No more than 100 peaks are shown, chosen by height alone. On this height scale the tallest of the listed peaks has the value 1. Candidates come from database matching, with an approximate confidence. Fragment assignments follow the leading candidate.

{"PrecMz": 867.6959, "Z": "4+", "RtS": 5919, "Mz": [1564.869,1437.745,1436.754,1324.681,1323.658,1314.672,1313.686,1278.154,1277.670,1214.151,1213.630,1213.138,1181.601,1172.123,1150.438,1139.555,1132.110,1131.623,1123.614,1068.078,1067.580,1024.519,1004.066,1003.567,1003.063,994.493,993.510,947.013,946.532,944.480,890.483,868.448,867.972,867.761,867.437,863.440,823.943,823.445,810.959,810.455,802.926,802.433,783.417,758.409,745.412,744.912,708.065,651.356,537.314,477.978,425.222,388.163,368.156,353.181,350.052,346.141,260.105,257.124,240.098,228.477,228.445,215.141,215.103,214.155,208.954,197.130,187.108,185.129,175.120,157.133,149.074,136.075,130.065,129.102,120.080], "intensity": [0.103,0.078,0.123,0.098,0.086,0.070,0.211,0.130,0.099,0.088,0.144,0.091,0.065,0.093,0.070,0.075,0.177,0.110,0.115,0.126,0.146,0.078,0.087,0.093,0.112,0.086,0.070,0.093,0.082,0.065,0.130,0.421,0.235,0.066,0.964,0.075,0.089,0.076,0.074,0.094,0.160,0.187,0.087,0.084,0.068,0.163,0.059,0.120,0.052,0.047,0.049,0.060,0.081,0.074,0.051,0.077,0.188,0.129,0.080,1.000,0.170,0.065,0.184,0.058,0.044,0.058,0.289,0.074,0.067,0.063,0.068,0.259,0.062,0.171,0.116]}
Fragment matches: 129.102 = y1-H2O, 136.075 = immonium Y, 187.108 = a2, 215.103 = b2, 346.141 = b3, 388.163 = internal-MQQ, 537.314 = y4, 651.356 = y5, 823.445 = y14-H2O 2+, 823.943 = y14-NH3 2+, 863.440 = parent-NH3 4+, 946.532 = y16 2+, 1003.063 = y17 2+, 1003.567 = y17 2+ isotope, 1004.066 = y17 2+ 2nd isotope, 1024.519 = y8, 1067.580 = y18 2+, 1068.078 = y18 2+ isotope, 1131.623 = y19 2+, 1139.555 = y9, 1213.138 = y20 2+, 1213.630 = y20 2+ isotope, 1277.670 = y21 2+, 1323.658 = y11, 1436.754 = y12, 1437.745 = y12 isotope, 1564.869 = y13
Likeliest peptide: DVMQQQLAEYQELLDVKLALDMEINAYRK
ID confidence: secure, 99%
Could also be: none in contention
Monoisotopic mass: 3466.7476 Da
Error: +2.0 ppm
Share of listed intensity explained: 31%
Backbone bonds with an ion: 15 of 28
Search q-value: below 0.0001
Protein match: Lamin-B2 (LMNB2, Q03252)
Protein positions: 365-393
Protein's organism: Homo sapiens
Observed mass: 3466.754 Da
Residues whose order the peaks leave open: D1-V2, Q4-A8, L14-V16, A19-L20, M22-I24, A26-K29

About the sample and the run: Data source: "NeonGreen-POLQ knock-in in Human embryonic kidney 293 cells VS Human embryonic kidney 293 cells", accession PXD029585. In terms of species, the sample is from Homo sapiens. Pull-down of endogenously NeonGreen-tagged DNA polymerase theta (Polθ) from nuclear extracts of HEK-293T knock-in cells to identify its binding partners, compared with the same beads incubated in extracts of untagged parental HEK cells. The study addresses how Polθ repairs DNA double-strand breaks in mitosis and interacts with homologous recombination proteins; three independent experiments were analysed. Peptides were produced with trypsin as the protease. Instrument = Orbitrap Exploris 480; fragmentation = HCD.